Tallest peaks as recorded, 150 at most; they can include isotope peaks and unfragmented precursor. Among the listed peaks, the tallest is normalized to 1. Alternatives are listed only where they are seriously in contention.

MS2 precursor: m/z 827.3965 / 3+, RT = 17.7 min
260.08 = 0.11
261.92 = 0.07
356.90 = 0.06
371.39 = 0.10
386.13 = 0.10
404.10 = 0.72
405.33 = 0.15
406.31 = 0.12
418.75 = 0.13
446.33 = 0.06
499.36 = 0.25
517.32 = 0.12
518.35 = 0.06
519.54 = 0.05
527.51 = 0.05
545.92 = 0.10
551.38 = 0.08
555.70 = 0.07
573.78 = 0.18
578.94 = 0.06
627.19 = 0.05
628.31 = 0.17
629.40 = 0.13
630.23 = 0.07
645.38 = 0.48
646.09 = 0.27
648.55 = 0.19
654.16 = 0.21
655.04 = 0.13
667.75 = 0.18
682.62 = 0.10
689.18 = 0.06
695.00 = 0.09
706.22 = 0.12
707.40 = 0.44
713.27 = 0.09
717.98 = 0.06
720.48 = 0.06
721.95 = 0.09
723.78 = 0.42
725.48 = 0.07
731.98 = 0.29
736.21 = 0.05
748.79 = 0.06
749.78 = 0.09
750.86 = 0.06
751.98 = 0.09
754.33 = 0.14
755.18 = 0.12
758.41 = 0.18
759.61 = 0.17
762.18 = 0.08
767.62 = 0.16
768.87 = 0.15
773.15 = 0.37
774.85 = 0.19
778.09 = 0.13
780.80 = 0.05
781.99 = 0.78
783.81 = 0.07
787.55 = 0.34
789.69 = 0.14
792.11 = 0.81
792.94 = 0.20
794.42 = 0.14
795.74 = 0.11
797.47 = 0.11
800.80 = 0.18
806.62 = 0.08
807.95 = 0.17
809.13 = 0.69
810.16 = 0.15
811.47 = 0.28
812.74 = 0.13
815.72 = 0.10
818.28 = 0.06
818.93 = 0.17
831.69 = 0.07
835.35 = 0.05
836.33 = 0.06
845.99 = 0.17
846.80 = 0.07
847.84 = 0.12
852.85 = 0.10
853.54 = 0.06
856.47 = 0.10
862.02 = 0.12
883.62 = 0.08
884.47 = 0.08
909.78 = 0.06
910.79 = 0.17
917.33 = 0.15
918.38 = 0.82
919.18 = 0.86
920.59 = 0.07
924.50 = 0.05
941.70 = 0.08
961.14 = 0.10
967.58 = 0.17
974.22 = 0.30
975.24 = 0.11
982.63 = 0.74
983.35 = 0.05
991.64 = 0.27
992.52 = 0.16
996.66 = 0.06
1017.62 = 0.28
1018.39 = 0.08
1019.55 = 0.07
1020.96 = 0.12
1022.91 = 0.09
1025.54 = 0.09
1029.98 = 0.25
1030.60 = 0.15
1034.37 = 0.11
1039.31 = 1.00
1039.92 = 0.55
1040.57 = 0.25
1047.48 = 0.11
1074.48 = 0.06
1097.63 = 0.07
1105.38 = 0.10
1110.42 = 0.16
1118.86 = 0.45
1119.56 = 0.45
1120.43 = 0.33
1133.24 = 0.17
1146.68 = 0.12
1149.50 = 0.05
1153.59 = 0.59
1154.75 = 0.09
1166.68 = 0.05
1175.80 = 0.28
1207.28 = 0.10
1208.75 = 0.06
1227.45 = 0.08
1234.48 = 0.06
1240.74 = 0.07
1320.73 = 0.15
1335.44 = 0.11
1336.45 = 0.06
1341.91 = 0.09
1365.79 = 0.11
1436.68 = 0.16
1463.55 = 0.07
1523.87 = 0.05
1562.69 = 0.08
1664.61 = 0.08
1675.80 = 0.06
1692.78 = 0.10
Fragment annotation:
* 386.13 = b4 or y3-H2O
* 404.10 = y3
* 499.36 = b5
* 517.32 = y4
* 573.78 = y9^2+
* 628.31 = b6
* 645.38 = y5
* 654.16 = y10^2+
* 667.75 = b12^2+
* 682.62 = y11^2+
* 758.41 = y6
* 781.99 = b14^2+
* 818.93 = y13^2+
* 862.02 = b15^2+
* 918.38 = y7 or b16^2+
* 982.63 = b17^2+
* 991.64 = y16^2+
* 1017.62 = y8
* 1039.31 = b18^2+
* 1118.86 = b19^2+
* 1133.24 = y19^2+
* 1146.68 = y9
* 1463.55 = b13
* 1562.69 = b14
Hits:
1. KSGILEESC[Carbamidomethyl]LGC[Carbamidomethyl]EVC[Carbamidomethyl]LQIC[Carbamidomethyl]PK, probability 99%
PTMs: carbamidomethylation on C9, carbamidomethylation on C12, carbamidomethylation on C15 and carbamidomethylation on C19 | Molecular formula: C102H174N28O35S4 | Backbone bonds with an ion: 14 of 20 | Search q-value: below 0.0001 | Precursor neutral mass: 2479.168 Da

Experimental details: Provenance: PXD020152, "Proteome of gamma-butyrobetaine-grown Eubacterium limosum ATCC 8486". Sample origin: Eubacterium limosum. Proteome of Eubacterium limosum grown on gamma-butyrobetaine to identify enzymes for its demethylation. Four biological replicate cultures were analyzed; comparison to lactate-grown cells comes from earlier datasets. The sample: strain: ATCC 8486; genome: CP019962.1; material: cells; treatment: gamma-butyrobetaine as growth substrate; dose: 50 mM; medium: defined anaerobic low salt medium. The peptides result from digestion with trypsin. Spectra were acquired on Orbitrap Fusion. Fragment tolerance: 0.5 m/z.